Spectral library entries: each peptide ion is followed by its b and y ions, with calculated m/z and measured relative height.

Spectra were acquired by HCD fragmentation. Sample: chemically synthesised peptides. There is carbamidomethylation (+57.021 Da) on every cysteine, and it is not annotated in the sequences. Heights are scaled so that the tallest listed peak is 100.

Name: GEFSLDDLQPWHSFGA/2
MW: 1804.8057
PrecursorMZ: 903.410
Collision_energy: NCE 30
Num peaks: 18
147.0764 2 y(2)+
187.0713 22 b(2)+
334.1397 14 b(3)+
518.2358 38 y(5)+
534.2559 5 b(5)+
649.2828 4 b(6)+
704.3151 7 y(6)+
713.3253 2 b(12)++
764.3098 7 b(7)+
801.3679 100 y(7)+
877.3938 7 b(8)+
929.4265 3 y(8)+
1005.4524 5 b(9)+
1042.5105 8 y(9)+
1157.5375 10 y(10)+
1272.5643 23 y(11)+
1385.6484 8 y(12)+
1472.6804 8 y(13)+

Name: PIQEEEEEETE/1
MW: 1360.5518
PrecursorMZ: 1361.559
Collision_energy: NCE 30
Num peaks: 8
211.1441 37 b(2)+
339.2027 100 b(3)+
468.2453 76 b(4)+
597.2878 87 b(5)+
726.3304 68 b(6)+
855.3730 65 b(7)+
984.4156 50 b(8)+
1113.4583 31 b(9)+

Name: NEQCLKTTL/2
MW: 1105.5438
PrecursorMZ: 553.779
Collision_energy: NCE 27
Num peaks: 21
132.1019 48 y(1)+
233.1496 52 y(2)+
244.0928 83 b(2)+
334.1973 16 y(3)+
368.2071 5 y(6)++
372.1514 41 b(3)+
387.1842 4 b(6)++
432.2364 21 y(7)++
437.7080 8 b(7)++
462.2922 74 y(4)+
488.2318 10 b(8)++
496.7577 8 y(8)++
532.1820 29 b(4)+
575.3763 43 y(5)+
645.2661 26 b(5)+
735.4069 100 y(6)+
773.3610 11 b(6)+
863.4655 93 y(7)+
874.4088 43 b(7)+
975.4564 22 b(8)+
992.5081 5 y(8)+

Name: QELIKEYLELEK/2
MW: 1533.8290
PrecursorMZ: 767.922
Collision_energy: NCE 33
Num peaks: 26
147.1128 63 y(1)+
258.1085 88 b(2)+
276.1554 46 y(2)+
371.1925 87 b(3)+
389.2395 45 y(3)+
484.2766 10 b(4)+
518.2820 30 y(4)+
526.2871 24 y(8)++
573.8057 4 b(9)++
582.8292 8 y(9)++
631.3661 21 y(5)+
639.3712 16 y(10)++
694.8690 5 b(11)++
703.8925 10 y(11)++
741.4141 9 b(6)+
794.4294 41 y(6)+
904.4775 6 b(7)+
923.4720 67 y(7)+
1017.5615 4 b(8)+
1051.5670 100 y(8)+
1146.6041 10 b(9)+
1164.6511 40 y(9)+
1259.6882 4 b(10)+
1277.7351 29 y(10)+
1388.7307 3 b(11)+
1406.7777 4 y(11)+

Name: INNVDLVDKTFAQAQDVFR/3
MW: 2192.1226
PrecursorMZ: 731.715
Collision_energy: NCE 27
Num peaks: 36
175.1190 5 y(1)+
228.1343 35 b(2)+
322.1874 6 y(2)+
342.1772 30 b(3)+
368.1928 2 y(6)++
421.2558 10 y(3)+
432.2221 3 y(7)++
441.2456 12 b(4)+
467.7407 2 y(8)++
536.2827 11 y(4)+
556.2725 7 b(5)+
655.8462 9 y(11)++
664.3413 20 y(5)+
669.3566 4 b(6)+
713.3597 21 y(12)++
729.8830 2 b(13)++
735.3784 31 y(6)+
762.8939 22 y(13)++
765.4016 2 b(14)++
768.4250 3 b(7)+
819.4359 23 y(14)++
863.4370 18 y(7)+
876.9494 100 y(15)++
926.4836 29 y(16)++
934.4741 24 y(8)+
936.4785 3 b(17)++
983.5051 54 y(17)++
1011.5469 1 b(9)+
1040.5265 26 y(18)++
1081.5425 10 y(9)+
1112.5946 3 b(10)+
1182.5902 11 y(10)+
1259.6631 1 b(11)+
1310.6852 2 y(11)+
1330.7002 2 b(12)+
1425.7122 3 y(12)+